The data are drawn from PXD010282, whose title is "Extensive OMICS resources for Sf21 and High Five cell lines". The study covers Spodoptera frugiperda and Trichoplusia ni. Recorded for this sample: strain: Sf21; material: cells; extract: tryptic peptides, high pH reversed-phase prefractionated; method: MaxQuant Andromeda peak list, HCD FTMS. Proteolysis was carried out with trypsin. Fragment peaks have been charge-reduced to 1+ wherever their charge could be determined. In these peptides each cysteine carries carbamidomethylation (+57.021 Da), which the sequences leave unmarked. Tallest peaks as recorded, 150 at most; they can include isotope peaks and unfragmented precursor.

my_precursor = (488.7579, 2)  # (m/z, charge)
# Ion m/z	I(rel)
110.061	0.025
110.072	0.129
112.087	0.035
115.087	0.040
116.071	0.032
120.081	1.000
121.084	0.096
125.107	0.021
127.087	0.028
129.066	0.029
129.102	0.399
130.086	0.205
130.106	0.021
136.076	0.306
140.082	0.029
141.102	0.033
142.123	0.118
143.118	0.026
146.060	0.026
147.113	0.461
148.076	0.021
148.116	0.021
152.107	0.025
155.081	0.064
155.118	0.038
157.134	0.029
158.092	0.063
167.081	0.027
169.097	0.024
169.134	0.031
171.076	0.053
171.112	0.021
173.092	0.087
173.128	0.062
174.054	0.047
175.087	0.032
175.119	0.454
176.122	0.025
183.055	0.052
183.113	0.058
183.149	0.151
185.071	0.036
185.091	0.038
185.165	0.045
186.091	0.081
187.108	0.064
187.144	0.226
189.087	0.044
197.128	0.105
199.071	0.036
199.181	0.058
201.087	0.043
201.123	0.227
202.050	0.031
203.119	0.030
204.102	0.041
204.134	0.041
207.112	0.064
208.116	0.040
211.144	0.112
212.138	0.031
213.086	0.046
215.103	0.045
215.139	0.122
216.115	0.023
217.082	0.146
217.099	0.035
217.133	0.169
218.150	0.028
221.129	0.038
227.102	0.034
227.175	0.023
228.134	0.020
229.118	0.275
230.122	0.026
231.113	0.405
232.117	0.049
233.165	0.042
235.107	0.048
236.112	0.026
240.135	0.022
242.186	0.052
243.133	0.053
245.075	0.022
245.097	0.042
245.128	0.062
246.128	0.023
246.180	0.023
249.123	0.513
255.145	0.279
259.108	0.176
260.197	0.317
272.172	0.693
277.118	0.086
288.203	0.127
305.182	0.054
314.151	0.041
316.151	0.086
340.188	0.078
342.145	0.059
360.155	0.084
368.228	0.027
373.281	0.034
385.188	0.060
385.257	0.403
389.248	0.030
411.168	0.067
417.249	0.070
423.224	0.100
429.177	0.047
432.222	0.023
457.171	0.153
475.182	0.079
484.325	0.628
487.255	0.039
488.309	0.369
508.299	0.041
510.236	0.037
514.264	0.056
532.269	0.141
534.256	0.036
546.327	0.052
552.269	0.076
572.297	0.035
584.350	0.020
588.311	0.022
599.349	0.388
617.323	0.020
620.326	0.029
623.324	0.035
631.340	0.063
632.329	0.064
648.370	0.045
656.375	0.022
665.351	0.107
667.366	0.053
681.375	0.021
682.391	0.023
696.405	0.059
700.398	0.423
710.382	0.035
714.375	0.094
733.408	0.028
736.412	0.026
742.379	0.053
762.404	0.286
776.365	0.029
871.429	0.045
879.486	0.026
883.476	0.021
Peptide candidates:
1) EFTDVIPR (prob. 0.99)
Modified residues: none; Chemical formula: C44H69N11O14; Calculated monoisotopic mass: 975.5025 Da; Mass error: -1.3 ppm; Explained intensity: 37%; Order not fixed by the main ion series: E1-F2
Peaks accounted for:
  175.119 y1
  272.172 y2
  385.257 y3
  484.325 y4
  599.349 y5
  700.398 y6
  277.118 b2
  158.092 y1-NH3
  255.145 y2-NH3
  368.228 y3-NH3
  682.391 y6-H2O
  259.108 b2-H2O
  360.155 b3-H2O
  475.182 b4-H2O
  249.123 a2
  316.151 int(TDV)
  112.087 imm(R-NH3)
  120.081 imm(F)
  121.084 imm(F) 13C
  176.122 y1 13C